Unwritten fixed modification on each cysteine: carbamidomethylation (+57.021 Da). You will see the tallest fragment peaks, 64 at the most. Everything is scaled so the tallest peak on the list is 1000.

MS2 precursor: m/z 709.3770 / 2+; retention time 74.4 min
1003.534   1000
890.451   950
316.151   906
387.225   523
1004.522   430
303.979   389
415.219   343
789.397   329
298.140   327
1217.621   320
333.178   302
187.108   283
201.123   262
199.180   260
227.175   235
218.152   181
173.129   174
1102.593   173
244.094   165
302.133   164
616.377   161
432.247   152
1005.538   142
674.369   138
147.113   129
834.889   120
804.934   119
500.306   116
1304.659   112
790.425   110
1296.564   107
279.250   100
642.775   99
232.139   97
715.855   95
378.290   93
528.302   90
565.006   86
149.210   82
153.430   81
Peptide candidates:
* LSDVLTDELVDAK (0.99)
PTMs: none
Calculated mass: 1416.7348 Da
Matched intensity: 67%
Cleavages seen: 11 of 12
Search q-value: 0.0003
Source protein: Rp1-like 1b (rp1l1b, E7F542)
Taxon: Danio rerio
Fragment assignments:
ion	m/z
y1	147.11
a2	173.13
b2	201.12
y2	218.15
b3-H2O	298.14
internal SDV	302.13
b3	316.15
y3	333.18
a4	387.23
b4	415.22
y4	432.25
a5	500.31
b5	528.30
y6	674.37
y7	789.40
y8	890.45
y9	1003.53
y10	1102.59
y11	1217.62
y12	1304.66

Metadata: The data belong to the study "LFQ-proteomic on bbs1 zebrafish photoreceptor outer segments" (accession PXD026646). Organism of origin: Danio rerio. Conditions of this sample: material: photoreceptor outer segments (retina); genotype: wild type sibling; time: adult, 5 months; extract: sucrose gradient enriched outer segments. Protease used: trypsin. Fragmentation by HCD; spectra measured on Q Exactive HF.